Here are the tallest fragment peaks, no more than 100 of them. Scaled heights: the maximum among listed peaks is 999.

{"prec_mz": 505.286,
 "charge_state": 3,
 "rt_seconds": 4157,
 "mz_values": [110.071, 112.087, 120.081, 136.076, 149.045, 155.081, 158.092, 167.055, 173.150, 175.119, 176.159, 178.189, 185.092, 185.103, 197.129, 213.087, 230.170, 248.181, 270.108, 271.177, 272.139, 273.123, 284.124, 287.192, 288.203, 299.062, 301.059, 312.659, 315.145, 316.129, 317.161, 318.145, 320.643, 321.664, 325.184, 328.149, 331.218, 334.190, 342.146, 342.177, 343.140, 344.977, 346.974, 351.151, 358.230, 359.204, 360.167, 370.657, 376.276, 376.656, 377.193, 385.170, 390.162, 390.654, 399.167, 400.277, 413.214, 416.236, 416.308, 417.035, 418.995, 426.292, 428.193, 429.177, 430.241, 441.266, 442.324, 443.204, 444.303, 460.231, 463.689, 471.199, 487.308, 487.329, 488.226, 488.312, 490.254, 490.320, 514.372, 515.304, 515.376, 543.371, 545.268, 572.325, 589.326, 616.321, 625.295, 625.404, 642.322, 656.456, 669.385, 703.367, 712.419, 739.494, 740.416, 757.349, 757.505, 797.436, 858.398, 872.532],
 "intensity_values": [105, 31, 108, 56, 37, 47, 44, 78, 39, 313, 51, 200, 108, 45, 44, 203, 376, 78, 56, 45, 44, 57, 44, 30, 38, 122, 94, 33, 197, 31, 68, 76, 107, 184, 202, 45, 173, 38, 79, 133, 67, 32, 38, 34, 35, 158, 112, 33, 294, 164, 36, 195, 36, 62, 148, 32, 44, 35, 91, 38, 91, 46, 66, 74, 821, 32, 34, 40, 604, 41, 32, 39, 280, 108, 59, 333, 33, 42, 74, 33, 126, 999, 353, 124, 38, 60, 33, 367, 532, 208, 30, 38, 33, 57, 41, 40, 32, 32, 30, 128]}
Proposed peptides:
  (tmt)-TLVLTDPDAPSR (confidence 99%)
Mods: a TMT 6/10/11-plex tag on the N-terminus | Molecular formula: C63[13C]4H113N16[15N]O22 | Monoisotopic mass: 1512.8351 Da | Share of listed intensity explained: 51% | Cleavages seen: 10 of 11 | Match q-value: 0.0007 | Taxon: Homo sapiens | Order taken from the database: P10-S11
Peak identities: 112.09 (imm. R-NH3) | 158.09 (y1-NH3) | 175.12 (y1) | 185.09 (internal-PS) | 213.09 (internal-DP) | 230.17 (cleaved tag) | 284.12 (internal-PDA) | 312.66 (y6-H2O++) | 321.66 (y6++) | 331.22 (b1) | 342.18 (y3-NH3) | 359.20 (y3) | 413.21 (y4-NH3) | 416.31 (a2) | 426.29 (b2-H2O) | 430.24 (y4) | 444.30 (b2) | 515.38 (a3) | 543.37 (b3) | 545.27 (y5) | 625.30 (y6-NH3) | 642.32 (y6) | 656.46 (b4) | 739.49 (b5-H2O) | 757.35 (y7) | 757.51 (b5) | 858.40 (y8) | 872.53 (b6)

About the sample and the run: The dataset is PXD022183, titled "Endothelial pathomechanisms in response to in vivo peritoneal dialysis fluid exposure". The sample originates from Homo sapiens. Proteolysis: trypsin. For these measurements the instrument was Q Exactive and fragmentation was done by HCD.